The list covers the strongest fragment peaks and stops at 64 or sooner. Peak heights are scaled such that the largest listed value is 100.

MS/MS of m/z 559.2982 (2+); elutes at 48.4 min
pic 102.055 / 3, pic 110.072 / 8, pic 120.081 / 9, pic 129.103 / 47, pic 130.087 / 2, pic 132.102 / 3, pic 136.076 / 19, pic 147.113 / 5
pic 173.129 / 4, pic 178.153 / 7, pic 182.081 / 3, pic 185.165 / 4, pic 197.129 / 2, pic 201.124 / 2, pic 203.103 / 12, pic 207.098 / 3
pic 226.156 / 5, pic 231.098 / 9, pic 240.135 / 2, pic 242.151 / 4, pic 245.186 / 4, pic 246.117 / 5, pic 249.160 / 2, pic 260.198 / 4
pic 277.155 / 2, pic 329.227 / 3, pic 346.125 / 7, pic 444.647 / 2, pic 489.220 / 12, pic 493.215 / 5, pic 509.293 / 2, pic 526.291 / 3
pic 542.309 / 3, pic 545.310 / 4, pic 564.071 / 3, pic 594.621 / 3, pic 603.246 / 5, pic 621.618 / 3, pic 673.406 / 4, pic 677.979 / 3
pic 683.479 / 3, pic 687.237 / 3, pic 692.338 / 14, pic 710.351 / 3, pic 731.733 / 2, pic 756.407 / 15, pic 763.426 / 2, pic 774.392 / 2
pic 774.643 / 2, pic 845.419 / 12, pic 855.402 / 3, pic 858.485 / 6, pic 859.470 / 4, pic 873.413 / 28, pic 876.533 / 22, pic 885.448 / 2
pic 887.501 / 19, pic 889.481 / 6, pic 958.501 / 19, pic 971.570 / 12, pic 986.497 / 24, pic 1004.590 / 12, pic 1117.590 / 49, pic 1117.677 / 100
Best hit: TEDVKHYLI [0.99]
Modified residues: none; Formula: C51H80N12O16; Calculated mass: 1116.5815 Da; Explained intensity: 41%; Bonds covered: 7 of 8; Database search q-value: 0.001; Protein: Ral GTPase-activating protein subunit alpha-2 (RALGAPA2, Q2PPJ7); Position in protein: 1134-1142; Protein's organism: Homo sapiens
Annotated peaks: immonium E (102.055) | immonium H (110.072) | y1 (132.102) | immonium Y (136.076) | a2 (203.103) | b2 (231.098) | y2 (245.186) | b3 (346.125) | int(KHYL) (542.309) | y4 (545.310) | y5 (673.406) | b6-18 (692.338) | b6 (710.351) | a7 (845.419) | b7-18 (855.402) | b7 (873.413) | y7 (887.501) | a8 (958.501) | b8 (986.497) | precursor (1117.590)

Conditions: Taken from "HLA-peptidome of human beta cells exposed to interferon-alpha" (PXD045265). In terms of species, the sample is from Homo sapiens. Experimental condition: strain: ECN90 beta-cell line; material: pancreatic beta cells; treatment: interferon-alpha; fraction: even HPLC fractions pool. The peptides went into the measurement without being digested by a protease. MS/MS acquired on Q Exactive HF.